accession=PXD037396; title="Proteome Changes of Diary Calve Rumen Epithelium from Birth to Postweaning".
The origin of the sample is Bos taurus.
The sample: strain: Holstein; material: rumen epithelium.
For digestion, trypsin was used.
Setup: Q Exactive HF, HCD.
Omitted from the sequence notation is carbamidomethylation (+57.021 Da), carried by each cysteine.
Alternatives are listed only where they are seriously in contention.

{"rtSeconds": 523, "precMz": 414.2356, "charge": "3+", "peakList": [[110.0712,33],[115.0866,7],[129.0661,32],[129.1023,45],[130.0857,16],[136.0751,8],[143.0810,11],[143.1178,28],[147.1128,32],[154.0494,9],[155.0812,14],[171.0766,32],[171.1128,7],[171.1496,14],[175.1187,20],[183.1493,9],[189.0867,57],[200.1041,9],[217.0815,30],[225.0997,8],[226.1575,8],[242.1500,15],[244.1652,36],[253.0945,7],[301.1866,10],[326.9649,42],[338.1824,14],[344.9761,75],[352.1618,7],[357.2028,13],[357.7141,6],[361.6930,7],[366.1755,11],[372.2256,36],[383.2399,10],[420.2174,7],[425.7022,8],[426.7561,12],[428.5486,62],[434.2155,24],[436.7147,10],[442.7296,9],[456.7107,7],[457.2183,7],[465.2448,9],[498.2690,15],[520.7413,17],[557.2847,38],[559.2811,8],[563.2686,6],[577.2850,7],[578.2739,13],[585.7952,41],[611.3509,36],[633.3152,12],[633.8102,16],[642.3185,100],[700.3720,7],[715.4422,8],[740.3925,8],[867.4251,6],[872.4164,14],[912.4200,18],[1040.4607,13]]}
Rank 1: none found
Neutral mass: 1239.685 Da